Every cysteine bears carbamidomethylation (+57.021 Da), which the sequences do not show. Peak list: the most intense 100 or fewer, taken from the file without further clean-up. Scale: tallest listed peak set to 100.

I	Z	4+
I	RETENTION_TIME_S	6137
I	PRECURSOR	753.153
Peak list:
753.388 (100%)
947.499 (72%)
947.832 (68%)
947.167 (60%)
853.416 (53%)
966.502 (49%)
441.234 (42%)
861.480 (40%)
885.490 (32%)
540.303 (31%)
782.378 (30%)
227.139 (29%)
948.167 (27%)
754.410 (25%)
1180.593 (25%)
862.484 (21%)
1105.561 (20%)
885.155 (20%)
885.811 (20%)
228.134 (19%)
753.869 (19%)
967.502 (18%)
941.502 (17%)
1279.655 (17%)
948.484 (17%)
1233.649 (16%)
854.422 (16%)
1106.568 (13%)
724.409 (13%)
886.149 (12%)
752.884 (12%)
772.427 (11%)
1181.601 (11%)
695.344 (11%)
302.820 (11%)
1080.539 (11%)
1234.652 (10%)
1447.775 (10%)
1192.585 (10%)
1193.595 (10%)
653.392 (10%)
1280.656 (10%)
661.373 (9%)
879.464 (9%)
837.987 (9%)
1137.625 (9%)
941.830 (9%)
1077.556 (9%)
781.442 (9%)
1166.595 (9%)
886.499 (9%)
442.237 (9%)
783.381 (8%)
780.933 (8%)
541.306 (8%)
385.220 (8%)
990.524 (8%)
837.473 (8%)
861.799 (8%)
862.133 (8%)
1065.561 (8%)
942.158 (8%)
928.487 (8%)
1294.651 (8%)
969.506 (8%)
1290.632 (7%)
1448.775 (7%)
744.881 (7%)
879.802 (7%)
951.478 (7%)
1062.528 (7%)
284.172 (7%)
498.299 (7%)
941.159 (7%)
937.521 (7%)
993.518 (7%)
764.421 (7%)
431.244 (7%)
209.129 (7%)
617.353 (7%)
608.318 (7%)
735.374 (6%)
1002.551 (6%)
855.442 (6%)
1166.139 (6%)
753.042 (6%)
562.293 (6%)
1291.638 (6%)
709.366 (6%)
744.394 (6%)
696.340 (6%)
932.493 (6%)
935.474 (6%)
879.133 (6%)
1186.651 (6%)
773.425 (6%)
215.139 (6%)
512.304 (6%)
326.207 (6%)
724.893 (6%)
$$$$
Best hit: GLGEAGGHSQIESILITIKDDTIYLTHK
Posterior probability: 0.99
Elemental formula: C133H217N35O44 | Theoretical neutral mass: 3008.5819 Da | From protein: Mucin-2 (Muc2, Q80Z19) | Position in protein: 78-105 | Order not fixed by the main ion series: G1-L2, G6-H8, S9-E12, S13-I14, T17-I18, D21-I23, H27-K28
Fragment ions:
284.172	y2
385.220	y3
498.299	y4
661.373	y5
990.524	y8
1105.561	y9
1233.649	y10
1447.775	y12
780.933	y13²⁺
837.473	y14²⁺
937.521	y16²⁺
1166.139	y20²⁺
861.480	y23³⁺
885.155	y24³⁺
947.167	y26³⁺
228.134	b3
608.318	y10-H2O²⁺
772.427	y13-NH3²⁺
1166.595	b23-NH3²⁺
781.442	y13²⁺ M+1
885.490	y24³⁺ M+1
947.499	y26³⁺ M+1
947.832	y26³⁺ M+2
948.167	y26³⁺ M+3
1106.568	y9 M+1
1234.652	y10 M+1
1448.775	y12 M+1

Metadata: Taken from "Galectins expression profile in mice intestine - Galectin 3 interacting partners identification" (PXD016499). Derived from Mus musculus. Conditions of this sample: strain: C57BL/6; material: jejunum enterocytes. Protease used: trypsin. Fragmented using HCD.